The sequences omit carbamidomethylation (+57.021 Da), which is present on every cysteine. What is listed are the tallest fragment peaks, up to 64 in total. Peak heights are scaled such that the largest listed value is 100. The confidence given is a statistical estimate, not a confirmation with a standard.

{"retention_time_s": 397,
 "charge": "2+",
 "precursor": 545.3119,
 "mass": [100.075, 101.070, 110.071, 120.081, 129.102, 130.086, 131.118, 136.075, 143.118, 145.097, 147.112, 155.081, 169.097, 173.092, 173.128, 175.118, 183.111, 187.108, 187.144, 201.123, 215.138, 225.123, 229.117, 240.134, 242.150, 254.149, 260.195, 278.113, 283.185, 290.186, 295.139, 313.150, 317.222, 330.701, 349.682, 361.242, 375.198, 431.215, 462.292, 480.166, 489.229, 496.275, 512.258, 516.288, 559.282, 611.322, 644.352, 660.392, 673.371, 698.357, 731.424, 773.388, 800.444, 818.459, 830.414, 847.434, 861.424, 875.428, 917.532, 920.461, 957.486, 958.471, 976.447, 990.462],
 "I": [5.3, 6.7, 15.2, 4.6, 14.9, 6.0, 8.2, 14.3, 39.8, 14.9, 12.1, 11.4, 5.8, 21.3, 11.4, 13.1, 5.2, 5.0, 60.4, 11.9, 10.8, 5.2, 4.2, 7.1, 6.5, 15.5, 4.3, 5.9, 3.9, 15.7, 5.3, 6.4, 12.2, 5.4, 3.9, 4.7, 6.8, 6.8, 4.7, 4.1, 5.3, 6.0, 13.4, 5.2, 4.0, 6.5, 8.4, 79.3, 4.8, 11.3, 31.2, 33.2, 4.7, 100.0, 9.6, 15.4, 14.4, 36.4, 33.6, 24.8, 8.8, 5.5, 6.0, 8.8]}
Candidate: ATVSAPTTTLK
Confidence in the match: 0.99
Mods: none
Molecular formula: C47H84N12O17
Precursor error: +1.4 ppm
Intensity explained: 41%
Measured neutral mass: 1088.609 Da
Order taken from the database: A1-T2, P6-T7
Peaks accounted for: [(129.102, "y1-H2O"), (130.086, "y1-NH3"), (145.097, "a2"), (147.112, "y1"), (155.081, "b2-H2O"), (173.092, "b2"), (254.149, "b3-H2O"), (260.195, "y2"), (330.701, "y6^2+"), (361.242, "y3"), (462.292, "y4"), (660.392, "y6"), (731.424, "y7"), (800.444, "y8-H2O"), (818.459, "y8"), (830.414, "b9"), (917.532, "y9")]

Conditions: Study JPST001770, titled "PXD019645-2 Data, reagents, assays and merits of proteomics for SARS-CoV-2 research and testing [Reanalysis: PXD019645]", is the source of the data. Digestion enzyme: trypsin. Analysis was carried out on Orbitrap Fusion Lumos.